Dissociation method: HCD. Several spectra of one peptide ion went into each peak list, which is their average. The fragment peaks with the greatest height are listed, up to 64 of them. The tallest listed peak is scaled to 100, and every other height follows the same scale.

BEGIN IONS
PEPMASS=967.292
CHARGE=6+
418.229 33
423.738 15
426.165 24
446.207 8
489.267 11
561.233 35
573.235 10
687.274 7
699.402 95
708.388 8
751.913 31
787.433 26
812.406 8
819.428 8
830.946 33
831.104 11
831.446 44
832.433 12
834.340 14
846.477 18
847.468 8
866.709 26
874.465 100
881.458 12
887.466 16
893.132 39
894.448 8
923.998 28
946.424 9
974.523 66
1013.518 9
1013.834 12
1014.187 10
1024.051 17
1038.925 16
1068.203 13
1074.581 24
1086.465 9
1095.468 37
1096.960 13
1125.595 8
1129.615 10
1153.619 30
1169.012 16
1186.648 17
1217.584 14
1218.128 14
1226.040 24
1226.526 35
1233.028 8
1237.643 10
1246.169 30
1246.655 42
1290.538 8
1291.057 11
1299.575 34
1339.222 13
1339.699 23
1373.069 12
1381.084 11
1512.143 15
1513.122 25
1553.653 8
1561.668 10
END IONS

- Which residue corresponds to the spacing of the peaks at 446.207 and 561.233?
  The interval measures 115.026 and matches aspartate (D), residue mass 115.027.

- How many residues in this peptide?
  It contains 53 residues.

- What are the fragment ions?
  418.229 y4; 489.267 y5; 699.402 y7; 846.477 y8; 423.738 y8 2+; 1129.615 y11; 1186.648 y12; 751.913 y15 2+; 787.433 y16 2+; 830.946 y17 2+; 874.465 y18 2+; 923.998 y19 2+; 974.523 y20 2+; 1024.051 y21 2+; 1074.581 y22 2+; 1153.619 y24 2+; 1246.169 y26 2+; 831.104 y26 3+; 893.132 y27 3+; 1013.518 y30 3+; 446.207 b4; 561.233 b5; 1038.925 b18 2+; 1095.468 b19 2+; 1169.012 b20 2+; 1381.084 b23 2+; 1512.143 b25 2+; 1561.668 b26 2+; 1237.643 y26-NH3 2+; 1086.465 b19-H2O 2+; 1290.538 b22-H2O 2+; 1291.057 b22-NH3 2+; 426.165 internal YFD; 573.235 internal FYFD; 831.446 y17 2+ isotope; 847.468 y8 isotope; 1246.655 y26 2+ isotope

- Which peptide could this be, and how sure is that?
  VTNMDPADTATYYC[+57.0215]ARDMIFNFYFDVWGQGTTVTVSSASTKGPSVFPLAPSSK, 0.99

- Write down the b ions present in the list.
  b4, b5, b18, b19, b20, b23, b25 and b26.